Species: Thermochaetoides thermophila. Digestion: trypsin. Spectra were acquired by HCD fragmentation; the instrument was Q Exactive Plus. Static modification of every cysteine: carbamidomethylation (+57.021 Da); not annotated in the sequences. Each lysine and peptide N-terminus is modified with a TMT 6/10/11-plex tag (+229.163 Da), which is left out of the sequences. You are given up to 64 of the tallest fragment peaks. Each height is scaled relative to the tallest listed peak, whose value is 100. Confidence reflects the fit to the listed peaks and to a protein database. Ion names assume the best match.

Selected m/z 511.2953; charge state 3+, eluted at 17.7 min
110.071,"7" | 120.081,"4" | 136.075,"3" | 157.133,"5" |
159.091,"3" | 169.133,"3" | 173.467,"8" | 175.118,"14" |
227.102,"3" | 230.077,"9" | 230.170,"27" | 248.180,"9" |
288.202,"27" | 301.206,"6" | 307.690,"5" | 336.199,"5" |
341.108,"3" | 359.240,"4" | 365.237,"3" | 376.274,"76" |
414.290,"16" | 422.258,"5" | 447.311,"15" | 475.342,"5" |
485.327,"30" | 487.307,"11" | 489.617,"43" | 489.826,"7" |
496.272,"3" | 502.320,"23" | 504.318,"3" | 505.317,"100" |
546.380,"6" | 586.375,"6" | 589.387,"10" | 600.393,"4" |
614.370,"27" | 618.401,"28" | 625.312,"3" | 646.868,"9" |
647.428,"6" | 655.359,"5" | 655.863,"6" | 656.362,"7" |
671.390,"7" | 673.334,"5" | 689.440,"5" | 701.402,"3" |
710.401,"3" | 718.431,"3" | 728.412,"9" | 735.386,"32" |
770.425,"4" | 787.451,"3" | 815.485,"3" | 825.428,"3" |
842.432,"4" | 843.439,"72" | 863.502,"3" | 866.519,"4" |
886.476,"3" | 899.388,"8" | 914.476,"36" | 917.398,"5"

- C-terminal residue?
  Lysine [K].

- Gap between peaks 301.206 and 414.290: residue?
  Here the gap is 113.084, a match for leucine or isoleucine (L/I) with its residue mass of 113.084.

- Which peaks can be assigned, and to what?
  376.274 (y1 +K); 505.317 (y2 +E); 618.401 (y3 +L); 689.440 (y4 +A); 301.206 (b1 +A); 414.290 (b2 +I); 485.327 (b3 +A); 614.370 (b4 +E); 671.390 (b5 +G); 728.412 (b6 +G); 843.439 (b7 +D); 914.476 (b8 +A); 487.307 (y2-H2O); 600.393 (y3-H2O); 710.401 (b6-H2O); 825.428 (b7-H2O); 586.375 (a4); 886.476 (a8); 230.077 (int(GGD)); 230.170 (tag ion)

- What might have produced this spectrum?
  AIAEGGDALEK
Match probability: 0.99